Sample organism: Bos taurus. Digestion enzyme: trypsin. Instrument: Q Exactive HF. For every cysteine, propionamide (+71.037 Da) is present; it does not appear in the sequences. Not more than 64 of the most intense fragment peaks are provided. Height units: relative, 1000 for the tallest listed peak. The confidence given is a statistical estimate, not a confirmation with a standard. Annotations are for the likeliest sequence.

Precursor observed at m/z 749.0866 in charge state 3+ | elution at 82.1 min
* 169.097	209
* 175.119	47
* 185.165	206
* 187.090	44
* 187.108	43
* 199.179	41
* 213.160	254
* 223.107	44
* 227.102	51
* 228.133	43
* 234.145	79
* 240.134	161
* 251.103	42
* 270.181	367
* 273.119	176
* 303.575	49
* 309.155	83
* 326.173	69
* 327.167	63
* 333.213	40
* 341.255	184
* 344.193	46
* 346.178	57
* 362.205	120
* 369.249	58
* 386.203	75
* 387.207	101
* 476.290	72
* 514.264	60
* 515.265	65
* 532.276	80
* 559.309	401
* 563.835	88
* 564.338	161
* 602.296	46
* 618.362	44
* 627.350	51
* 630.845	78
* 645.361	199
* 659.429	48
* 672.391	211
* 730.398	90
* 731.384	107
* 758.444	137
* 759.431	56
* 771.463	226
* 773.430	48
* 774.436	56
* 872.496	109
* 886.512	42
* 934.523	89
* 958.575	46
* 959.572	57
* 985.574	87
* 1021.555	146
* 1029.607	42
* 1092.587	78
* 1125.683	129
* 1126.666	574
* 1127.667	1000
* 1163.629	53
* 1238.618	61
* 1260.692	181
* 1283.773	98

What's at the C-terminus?
Lysine (K).

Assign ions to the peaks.
234.145: y2; 333.213: y3; 559.309: y5; 672.391: y6; 771.463: y7; 934.523: y8; 1021.555: y9; 1092.587: y10; 1163.629: y11; 1260.692: y12; 630.845: y12^2; 228.133: b3; 872.496: b9; 985.574: b10; 240.134: int(PAA); 326.173: int(PEV); 327.167: int(PAAS); 532.276: int(PASYL); 645.361: int(PASYLL)

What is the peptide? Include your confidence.
AGVPASYLLIPAASYVLPEVSK
Match confidence: almost certain, 99%

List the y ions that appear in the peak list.
y2, y3, y5, y6, y7, y8, y9, y10, y11 and y12.

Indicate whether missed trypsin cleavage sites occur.
No site was missed.